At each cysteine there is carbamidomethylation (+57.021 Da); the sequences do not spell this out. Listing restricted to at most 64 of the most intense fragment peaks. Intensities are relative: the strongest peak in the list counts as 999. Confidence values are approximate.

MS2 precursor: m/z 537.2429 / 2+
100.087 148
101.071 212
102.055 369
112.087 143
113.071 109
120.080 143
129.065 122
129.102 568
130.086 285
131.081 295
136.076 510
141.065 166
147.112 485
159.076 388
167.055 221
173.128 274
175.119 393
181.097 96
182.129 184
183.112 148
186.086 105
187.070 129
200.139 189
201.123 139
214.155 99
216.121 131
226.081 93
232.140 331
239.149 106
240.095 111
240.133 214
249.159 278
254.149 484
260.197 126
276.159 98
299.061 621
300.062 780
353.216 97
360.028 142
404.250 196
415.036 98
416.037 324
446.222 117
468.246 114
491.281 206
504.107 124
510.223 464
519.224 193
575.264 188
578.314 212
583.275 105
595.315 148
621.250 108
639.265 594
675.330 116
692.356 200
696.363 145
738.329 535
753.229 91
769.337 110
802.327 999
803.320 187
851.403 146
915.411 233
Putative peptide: ASLYESM[Oxidation]EK
Match probability: 99%
Formula: C45H72N10O18S
Explained intensity: 44%
Bonds covered: 5 of 8
Order taken from the database: A1-S2, S6-E8
Peaks accounted for:
y1 147.112
y4 510.223
y5 639.265
y6 802.327
y7 915.411
b2 159.076
y1-H2O 129.102
y1-NH3 130.086
y4-CH4SO 446.222
y5-CH4SO 575.264
y5-H2O 621.250
y6-CH4SO 738.329
b2-H2O 141.065
b3-H2O 254.149
a2 131.081
immonium E 102.055
immonium Y 136.076

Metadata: The sample material stems from Marchantia polymorpha. Recorded for this sample: run type: fraction series; material: thallus with rhizoids; pooled conditions: Tak-1, Tak-2, Mpfer-1, Mpmri-1; extract: strong cation exchange fractionation; fraction: SCX fraction 5. The digestion used trypsin. Instrument and fragmentation method: Q Exactive Plus, HCD.